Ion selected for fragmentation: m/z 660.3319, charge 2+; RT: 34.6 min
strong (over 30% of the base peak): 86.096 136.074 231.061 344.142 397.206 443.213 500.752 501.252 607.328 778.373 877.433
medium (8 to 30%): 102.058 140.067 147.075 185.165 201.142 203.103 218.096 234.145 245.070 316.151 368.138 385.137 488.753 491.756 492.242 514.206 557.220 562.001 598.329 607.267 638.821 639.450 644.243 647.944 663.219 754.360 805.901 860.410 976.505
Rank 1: DDLVVK[Carbamyl]EESSR (0.90)
Modified residues: carbamylation on K6; Chemical formula: C53H90N16O23; Calculated mass: 1318.6365 Da; Cleavages seen: 5 of 10; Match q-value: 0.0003; Organism: Haloferax mediterranei; Order taken from the database: E7-R11
Interpreted peaks: 344.142 b3, 86.096 imm. L/I, 877.433 y7, 443.213 b4, 778.373 y6, 231.061 b2, 607.267 y5, 316.151 a3, 488.753 y8^2, 860.410 y7-NH3, 976.505 y8

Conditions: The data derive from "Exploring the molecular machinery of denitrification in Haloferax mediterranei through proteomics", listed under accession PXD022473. Organism of origin: Haloferax mediterranei ATCC 33500. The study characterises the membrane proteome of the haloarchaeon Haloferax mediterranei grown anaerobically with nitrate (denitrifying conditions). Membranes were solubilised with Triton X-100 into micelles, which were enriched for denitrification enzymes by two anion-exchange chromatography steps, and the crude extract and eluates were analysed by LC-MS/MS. Experimental condition: strain: R-4 (ATCC 33500); material: membrane fraction (detergent micelles); genotype: wild type; treatment: anaerobic with 50 mM nitrate (denitrifying); time: 6 days anaerobic incubation; medium: 20% salt water with 0.5% yeast extract; extract: Triton X-100 solubilised membrane proteins; method: reversed-phase peptide LC, positive ESI QTOF, Auto MS/MS. Protein digestion was performed with trypsin. Fragmentation used: CID.